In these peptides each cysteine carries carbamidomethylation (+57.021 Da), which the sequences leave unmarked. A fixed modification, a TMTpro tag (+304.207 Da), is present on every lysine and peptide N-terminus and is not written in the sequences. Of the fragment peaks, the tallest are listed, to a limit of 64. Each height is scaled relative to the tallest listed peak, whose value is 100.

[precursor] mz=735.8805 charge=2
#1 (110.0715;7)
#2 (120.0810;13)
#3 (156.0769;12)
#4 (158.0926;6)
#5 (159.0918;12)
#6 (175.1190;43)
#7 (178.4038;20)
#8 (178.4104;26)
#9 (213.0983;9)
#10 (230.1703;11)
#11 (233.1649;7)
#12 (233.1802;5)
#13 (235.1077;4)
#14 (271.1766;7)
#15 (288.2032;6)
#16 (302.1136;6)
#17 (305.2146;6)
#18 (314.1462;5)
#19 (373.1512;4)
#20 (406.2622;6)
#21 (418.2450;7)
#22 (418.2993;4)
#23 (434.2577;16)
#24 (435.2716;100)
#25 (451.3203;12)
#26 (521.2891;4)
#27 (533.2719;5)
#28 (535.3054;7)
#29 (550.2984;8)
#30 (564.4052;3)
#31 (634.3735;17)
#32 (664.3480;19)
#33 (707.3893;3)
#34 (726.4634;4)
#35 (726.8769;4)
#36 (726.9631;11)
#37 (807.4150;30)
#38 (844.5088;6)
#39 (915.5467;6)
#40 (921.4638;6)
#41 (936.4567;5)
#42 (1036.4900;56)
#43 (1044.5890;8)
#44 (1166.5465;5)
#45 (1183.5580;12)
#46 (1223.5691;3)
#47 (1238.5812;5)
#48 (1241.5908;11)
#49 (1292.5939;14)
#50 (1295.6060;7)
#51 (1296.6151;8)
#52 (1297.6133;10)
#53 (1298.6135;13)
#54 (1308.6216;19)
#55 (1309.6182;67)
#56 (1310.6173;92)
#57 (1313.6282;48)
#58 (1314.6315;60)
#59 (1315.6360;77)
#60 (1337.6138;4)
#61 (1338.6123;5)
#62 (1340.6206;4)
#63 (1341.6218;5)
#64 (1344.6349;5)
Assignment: ETEAWDFLR
Reliability: 99%
Alternative assignments: n/a
Matched intensity: 37% | Cleavages seen: 7 of 8 | Protein match: Non-structural maintenance of chromosomes element 3 homolog (NSMCE3, Q96MG7) | Location: 195-203 | Taxon: Homo sapiens | Measured neutral mass: 1469.746 Da
Identified fragments: 120.0810 immonium F; 158.0926 y1-NH3; 159.0918 immonium W; 175.1190 y1; 271.1766 y2-NH3; 288.2032 y2; 305.2146 tag ion; 373.1512 int. AWD; 406.2622 a1; 418.2450 y3-NH3; 434.2577 b1; 435.2716 y3; 533.2719 y4-NH3; 535.3054 b2; 550.2984 y4; 664.3480 b3; 726.8769 precursor-H2O(2+); 807.4150 y6; 921.4638 b5; 936.4567 y7; 1036.4900 b6; 1183.5580 b7

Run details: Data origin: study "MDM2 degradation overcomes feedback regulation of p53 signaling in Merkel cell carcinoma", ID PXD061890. The sample analysed here came from Homo sapiens. Proteolysis: trypsin. Peptides were fragmented with HCD and the spectra were recorded on Orbitrap Fusion Lumos.